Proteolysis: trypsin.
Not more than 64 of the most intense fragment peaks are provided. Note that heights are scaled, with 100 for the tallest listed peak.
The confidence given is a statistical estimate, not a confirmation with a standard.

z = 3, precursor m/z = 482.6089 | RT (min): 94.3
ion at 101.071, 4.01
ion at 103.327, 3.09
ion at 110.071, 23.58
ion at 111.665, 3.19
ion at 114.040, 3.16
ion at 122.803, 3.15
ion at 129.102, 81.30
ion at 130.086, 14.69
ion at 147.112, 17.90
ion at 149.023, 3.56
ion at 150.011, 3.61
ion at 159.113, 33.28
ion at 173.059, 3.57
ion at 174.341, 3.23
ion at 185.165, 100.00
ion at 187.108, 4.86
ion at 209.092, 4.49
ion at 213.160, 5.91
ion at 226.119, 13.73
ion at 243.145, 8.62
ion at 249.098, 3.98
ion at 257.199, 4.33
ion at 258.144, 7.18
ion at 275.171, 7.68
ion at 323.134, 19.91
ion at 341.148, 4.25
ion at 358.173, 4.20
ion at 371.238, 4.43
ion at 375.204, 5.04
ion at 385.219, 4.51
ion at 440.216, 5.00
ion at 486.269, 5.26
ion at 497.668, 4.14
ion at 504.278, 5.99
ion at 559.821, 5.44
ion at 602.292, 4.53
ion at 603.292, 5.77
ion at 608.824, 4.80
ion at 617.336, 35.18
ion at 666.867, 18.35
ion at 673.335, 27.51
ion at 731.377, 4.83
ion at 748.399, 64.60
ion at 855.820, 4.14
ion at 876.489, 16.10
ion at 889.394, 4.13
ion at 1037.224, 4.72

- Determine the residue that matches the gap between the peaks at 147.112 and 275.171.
  The gap is 128.059, which matches glutamine (Q), residue mass 128.059.

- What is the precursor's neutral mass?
  Neutral mass = 3 × (m/z − 1.00728) = 1444.805 Da.

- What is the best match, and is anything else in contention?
  * LVDNKKPFTQQK (99%)

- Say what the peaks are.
  101.071 Q immonium | 129.102 y1-H2O | 130.086 y1-NH3 | 147.112 y1 | 185.165 a2 | 213.160 b2 | 243.145 internal-NK | 257.199 internal-KK | 258.144 y2-NH3 | 275.171 y2 | 358.173 internal-DNK | 371.238 internal-NKK | 385.219 y3-H2O | 486.269 y4-H2O | 504.278 y4 | 559.821 y9(2+) | 602.292 internal-PFTQQ | 608.824 y10-NH3(2+) | 617.336 y10(2+) | 666.867 y11(2+) | 731.377 y6-NH3 | 748.399 y6 | 876.489 y7

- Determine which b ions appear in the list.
  b2.

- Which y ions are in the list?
  y1, y2, y4, y6, y7, y9, y10 and y11.